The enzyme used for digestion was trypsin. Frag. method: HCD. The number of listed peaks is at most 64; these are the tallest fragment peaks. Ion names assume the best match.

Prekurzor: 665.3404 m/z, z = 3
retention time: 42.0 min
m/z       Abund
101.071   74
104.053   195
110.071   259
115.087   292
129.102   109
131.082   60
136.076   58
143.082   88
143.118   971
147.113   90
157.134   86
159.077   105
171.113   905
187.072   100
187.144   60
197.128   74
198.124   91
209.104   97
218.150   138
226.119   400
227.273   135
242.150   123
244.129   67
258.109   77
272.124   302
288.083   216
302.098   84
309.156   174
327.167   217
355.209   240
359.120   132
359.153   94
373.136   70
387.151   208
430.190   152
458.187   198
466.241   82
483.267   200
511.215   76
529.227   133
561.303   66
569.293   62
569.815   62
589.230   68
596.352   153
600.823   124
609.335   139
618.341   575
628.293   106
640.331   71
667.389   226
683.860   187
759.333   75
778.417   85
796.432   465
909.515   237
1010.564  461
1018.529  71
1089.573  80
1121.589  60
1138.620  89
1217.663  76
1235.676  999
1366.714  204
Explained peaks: 147.11 [y1]; 218.15 [y2]; 355.21 [y3]; 483.27 [y4]; 596.35 [y5]; 667.39 [y6]; 796.43 [y7]; 909.52 [y8]; 1010.56 [y9]; 1138.62 [y10]; 569.82 [y10 2+]; 1235.68 [y11]; 618.34 [y11 2+]; 1366.71 [y12]; 683.86 [y12 2+]; 171.11 [b2]; 242.15 [b3]; 529.23 [b6]; 628.29 [b7]; 759.33 [b8]; 129.10 [y1-H2O]; 466.24 [y4-NH3]; 778.42 [y7-H2O]; 1121.59 [y10-NH3]; 561.30 [y10-NH3 2+]; 1217.66 [y11-H2O]; 609.34 [y11-H2O 2+]; 511.22 [b6-H2O]; 143.12 [a2]; 115.09 [internal-AA-CO]; 143.08 [internal-AA]; 159.08 [internal-AD-CO]; 187.07 [internal-AD]; 198.12 [internal-PQ-CO]; 209.10 [internal-HA]; 226.12 [internal-PQ]; 258.11 [internal-AAD]; 272.12 [internal-DGV]; 288.08 [internal-DDG]; 302.10 [internal-ADD]; 309.16 [internal-PQT-H2O]; 327.17 [internal-PQT]; 359.12 [internal-ADDG]; 373.14 [internal-AADD]; 387.15 [internal-DDGV]; 569.29 [internal-PQTIE]; 640.33 [internal-PQTIEA]; 101.07 [Q immonium]; 104.05 [M immonium]; 110.07 [H immonium]
Peptide: VAADDGVMPQTIEAIQHAK
Estimated confidence: very strong, 99%
Elemental formula: C85H140N24O29S
Precursor error: +2.8 ppm
Observed mass: 1992.999 Da
Peptide ends: one end was not made by the enzyme